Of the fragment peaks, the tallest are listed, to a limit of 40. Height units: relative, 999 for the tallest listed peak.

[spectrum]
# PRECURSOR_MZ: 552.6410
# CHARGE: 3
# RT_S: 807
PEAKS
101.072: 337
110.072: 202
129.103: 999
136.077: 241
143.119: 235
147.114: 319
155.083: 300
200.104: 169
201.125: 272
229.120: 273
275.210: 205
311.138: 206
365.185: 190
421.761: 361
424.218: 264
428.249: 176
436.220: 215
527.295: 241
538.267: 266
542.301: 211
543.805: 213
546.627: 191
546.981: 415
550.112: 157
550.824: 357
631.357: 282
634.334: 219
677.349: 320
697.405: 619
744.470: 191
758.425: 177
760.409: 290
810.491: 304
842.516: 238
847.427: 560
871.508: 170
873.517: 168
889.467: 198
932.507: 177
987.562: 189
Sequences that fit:
* QAQEVLDQQEVIKK 90%
Molecular formula: C71H122N20O25 | Explained intensity: 31% | Order taken from the database: Q1-A2, Q3-V5, D7-Q8, Q9-I12
Labelled peaks: a1 (101.072), y1-H2O (129.103), y1 (147.114), b2 (200.104), y2 (275.210), b3-NH3 (311.138), y7-NH3²⁺ (428.249), b5-H2O (538.267), y9²⁺ (550.824), y6 (744.470), y8 (987.562)

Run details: Organism of origin: Acididesulfobacillus acetoxydans. The protease used was trypsin. Instrument: Orbitrap Exploris 480 (fragmentation by HCD).